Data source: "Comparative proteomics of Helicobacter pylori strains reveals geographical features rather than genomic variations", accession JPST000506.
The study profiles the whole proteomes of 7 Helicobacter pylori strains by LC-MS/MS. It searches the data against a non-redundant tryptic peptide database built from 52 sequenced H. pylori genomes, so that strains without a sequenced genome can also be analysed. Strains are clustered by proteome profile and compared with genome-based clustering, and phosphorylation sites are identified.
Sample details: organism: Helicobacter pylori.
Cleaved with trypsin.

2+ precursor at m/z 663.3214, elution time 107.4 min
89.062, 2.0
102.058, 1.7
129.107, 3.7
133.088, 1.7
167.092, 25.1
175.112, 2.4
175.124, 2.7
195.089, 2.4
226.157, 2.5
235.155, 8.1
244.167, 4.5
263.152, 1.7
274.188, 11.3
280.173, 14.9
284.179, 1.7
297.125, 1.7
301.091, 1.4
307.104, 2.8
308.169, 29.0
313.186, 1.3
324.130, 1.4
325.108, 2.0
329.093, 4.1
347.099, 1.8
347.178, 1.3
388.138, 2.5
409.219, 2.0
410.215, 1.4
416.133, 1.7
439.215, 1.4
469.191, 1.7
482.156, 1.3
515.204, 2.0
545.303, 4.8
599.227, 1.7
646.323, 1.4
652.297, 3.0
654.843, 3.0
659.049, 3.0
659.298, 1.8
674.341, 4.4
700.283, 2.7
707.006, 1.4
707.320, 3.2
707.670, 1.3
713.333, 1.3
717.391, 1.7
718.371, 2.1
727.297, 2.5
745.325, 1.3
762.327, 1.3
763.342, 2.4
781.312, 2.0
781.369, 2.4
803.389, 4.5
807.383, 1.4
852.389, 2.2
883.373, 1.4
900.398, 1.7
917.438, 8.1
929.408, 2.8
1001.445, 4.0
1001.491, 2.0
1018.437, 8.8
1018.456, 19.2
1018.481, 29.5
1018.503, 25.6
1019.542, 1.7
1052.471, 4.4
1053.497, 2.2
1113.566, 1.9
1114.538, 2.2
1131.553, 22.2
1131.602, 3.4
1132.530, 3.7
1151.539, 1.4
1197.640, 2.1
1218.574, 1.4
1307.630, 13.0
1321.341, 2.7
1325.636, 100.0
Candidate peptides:
  H(+57.02)LTNEEAAEVR: 0.65
  (+57.02)-HLTNEEAAEVR: 0.25
The fragments leave the site open.
Species: Helicobacter pylori
Explained peaks under the best match: 167.092 is a1 | 274.188 is y2 | 280.173 is a2 | 308.169 is b2 | 409.219 is b3 | 545.303 is y5 | 652.297 is b5 | 674.341 is y6 | 763.342 is b6-H2O | 803.389 is y7 | 852.389 is b7 | 900.398 is y8-NH3 | 917.438 is y8 | 1001.445 is y9-NH3 | 1018.481 is y9 | 1052.471 is b9 | 1113.566 is y10-H2O | 1114.538 is y10-NH3 | 1131.553 is y10 | 1151.539 is b10 | 1325.636 is p